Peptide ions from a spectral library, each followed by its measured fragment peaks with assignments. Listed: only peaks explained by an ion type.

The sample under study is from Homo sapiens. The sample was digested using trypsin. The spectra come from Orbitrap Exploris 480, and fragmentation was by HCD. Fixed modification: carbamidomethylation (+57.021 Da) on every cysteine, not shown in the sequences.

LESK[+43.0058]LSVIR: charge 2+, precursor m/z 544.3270
BEGIN PEAKS
175.12=261 (y1)
215.14=869 (a2)
243.13=727 (b2)
288.20=195 (y2)
457.28=165 (y4-NH3)
474.31=687 (y4)
587.39=918 (y5)
758.48=111 (y6)
828.49=630 (y7-NH3)
845.52=999 (y7)
957.54=188 (y8-NH3)
974.56=134 (y8)
END PEAKS
How sure: fairly confident